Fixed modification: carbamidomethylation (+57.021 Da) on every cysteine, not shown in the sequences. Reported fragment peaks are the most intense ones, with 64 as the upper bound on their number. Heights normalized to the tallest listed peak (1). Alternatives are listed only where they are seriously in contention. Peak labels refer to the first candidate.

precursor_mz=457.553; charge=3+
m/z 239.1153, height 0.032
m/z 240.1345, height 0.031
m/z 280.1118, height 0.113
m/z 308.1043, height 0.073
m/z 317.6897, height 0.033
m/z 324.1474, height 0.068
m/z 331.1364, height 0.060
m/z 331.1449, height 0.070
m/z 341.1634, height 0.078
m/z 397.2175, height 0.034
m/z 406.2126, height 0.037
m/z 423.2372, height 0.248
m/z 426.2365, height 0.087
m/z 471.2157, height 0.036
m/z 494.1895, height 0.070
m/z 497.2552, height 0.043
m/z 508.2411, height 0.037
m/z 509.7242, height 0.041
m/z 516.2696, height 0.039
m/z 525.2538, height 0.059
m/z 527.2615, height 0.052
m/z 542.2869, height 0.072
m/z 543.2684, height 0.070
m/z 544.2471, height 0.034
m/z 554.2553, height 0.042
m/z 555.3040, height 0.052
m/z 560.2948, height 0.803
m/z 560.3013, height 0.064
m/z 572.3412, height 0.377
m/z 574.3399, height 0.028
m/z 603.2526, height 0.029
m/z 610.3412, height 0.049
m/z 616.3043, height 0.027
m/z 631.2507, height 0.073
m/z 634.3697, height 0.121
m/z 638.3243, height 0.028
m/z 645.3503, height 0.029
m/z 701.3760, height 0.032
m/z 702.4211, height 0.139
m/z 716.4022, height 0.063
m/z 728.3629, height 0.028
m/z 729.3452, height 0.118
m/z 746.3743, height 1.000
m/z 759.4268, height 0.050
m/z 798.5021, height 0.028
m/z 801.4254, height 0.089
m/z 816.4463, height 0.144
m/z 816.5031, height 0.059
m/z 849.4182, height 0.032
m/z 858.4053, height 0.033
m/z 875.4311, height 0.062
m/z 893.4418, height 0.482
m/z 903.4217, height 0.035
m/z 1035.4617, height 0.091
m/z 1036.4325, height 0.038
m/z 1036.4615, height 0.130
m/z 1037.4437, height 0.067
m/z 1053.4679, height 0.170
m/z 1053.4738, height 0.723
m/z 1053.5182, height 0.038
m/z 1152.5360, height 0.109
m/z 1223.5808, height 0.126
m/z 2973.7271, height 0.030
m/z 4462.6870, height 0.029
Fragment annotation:
ion	m/z
y3 +TFR	423.24
y4 +H	560.29
y5 +W	746.37
y6 +F	893.44
y7 +C	1053.47
y8 +V	1152.54
y9 +A	1223.58
y3-17	406.21
y4-18	542.29
y4-17	543.27
y5-18	728.36
y5-17	729.35
y6-18	875.43
y7-18	1035.46
internal HT	239.12
internal CF-28	280.11
internal CF	308.10
internal WH	324.15
internal AVC	331.14
internal FWH	471.22
internal CFW	494.19
Peptide: FAVCFWHTFR 0.99
Modifications: only the fixed ones
Chemical formula: C67H87N17O13S
Bond coverage: 7 of 9
Measured neutral mass: 1369.637 Da
Residues whose order the peaks leave open: T8-R10

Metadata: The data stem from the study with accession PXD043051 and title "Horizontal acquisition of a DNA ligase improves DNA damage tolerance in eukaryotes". The sample was obtained from Adineta vaga. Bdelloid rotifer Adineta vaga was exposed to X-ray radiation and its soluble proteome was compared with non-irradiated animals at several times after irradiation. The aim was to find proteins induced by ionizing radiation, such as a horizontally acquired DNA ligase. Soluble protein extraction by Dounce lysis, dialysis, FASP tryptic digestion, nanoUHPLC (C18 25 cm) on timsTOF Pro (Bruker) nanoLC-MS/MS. Recorded for this sample: material: whole animal soluble protein extract. Protease for the digest: trypsin. Instrument: timsTOF Pro.